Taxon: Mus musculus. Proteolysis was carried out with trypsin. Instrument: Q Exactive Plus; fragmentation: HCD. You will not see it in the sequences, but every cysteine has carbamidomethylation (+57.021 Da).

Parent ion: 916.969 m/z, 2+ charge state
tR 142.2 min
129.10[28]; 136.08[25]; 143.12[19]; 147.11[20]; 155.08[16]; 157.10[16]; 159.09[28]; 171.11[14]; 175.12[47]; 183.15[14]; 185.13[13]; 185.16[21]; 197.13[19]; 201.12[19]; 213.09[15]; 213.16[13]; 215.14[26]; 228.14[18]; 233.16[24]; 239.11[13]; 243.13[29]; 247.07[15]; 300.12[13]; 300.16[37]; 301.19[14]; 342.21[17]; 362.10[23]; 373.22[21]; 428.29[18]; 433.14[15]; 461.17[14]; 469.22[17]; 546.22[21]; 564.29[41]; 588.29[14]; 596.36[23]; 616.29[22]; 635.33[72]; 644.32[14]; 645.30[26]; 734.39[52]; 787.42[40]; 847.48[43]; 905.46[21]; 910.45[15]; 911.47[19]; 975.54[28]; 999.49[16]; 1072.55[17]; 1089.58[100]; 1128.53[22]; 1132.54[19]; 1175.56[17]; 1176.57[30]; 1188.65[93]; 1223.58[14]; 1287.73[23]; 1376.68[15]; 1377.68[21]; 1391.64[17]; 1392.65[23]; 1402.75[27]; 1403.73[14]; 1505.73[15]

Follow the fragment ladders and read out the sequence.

The neutral mass is 1831.923 Da for the 2+ precursor at m/z 916.969.

y-ion series, C-terminus onward, starting at 19.018 (water plus a proton):
y1 175.12: +156.10 = R
y(n) 564.29: +389.17 = residues left unassigned
y(n) 635.33: +71.04 = A
y(n) 734.39: +99.06 = V
y(n) 847.48: +113.09 = L/I
y(n) 975.54: +128.06 = Q
y(n) 1089.58: +114.04 = N
y(n) 1188.65: +99.07 = V
y(n) 1287.73: +99.08 = V
y(n) 1402.75: +115.02 = D
Gap from the last y ion to MH+: 430.18 = residues left unassigned

b series, read from the N-terminus, beginning at a proton (1.007):
b2 185.13: +184.12 = a gap that fits A + L/I (order open)
b3 300.16: +115.03 = D
b5 546.22: +246.06 = a gap that fits D + M (order open)
b6 645.30: +99.08 = V

From b 300.16, y 1402.75 and the neutral mass: 131.03 = M

Reading, N- to C-terminus: (184.12 Da)DMDVVNQLVA(389.17 Da)R (unresolved stretches are given as masses). Each L may be isoleucine.

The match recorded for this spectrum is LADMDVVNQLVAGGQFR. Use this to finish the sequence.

184.12: LA, 184.121 by calculation
389.17: GGQF, 389.170 by calculation
Whole peptide: calculated 1831.925 Da, measured 1831.923.

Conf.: 99%
Annotated peaks:
  143.12 internal-VA-CO
  171.11 internal-VA
  175.12 y1
  185.13 b2
  185.16 internal-LV-CO
  213.16 internal-LV
  228.14 internal-VAG
  247.07 internal-DM
  300.16 b3
  362.10 internal-DMD
  433.14 internal-ADMD
  461.17 internal-DMDV
  546.22 b5
  564.29 y5
  635.33 y6
  645.30 b6
  734.39 y7
  847.48 y8
  975.54 y9
  1072.55 y10-NH3
  1089.58 y10
  1188.65 y11
  1287.73 y12
  1402.75 y13